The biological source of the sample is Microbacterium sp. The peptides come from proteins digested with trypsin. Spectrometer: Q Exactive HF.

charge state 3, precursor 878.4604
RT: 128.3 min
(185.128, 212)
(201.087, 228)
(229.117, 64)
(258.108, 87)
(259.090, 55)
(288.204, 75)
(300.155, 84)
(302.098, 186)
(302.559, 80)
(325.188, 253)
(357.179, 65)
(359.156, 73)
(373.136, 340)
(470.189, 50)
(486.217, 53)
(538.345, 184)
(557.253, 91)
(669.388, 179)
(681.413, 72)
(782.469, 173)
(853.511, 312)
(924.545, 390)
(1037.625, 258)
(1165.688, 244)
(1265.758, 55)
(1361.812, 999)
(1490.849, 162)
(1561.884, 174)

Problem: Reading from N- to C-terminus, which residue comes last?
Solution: That is arginine (R).

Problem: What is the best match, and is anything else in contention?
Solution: ALDGEAVEESAAEPVQLAALMHLLR
Reliability: near certain, 99%
Close rivals: none

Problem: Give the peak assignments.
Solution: y2 (288.20), y4 (538.35), y5 (669.39), y6 (782.47), y7 (853.51), y8 (924.55), y9 (1037.63), y10 (1165.69), y12 (1361.81), y12++ (681.41), y13 (1490.85), y14 (1561.88), b2 (185.13), b3 (300.16), b4 (357.18), b5 (486.22), b6 (557.25), EA internal (201.09), LD internal (229.12), GEA internal (258.11), DGE internal (302.10), PVQ internal (325.19), ESAA internal (359.16), DGEA internal (373.14)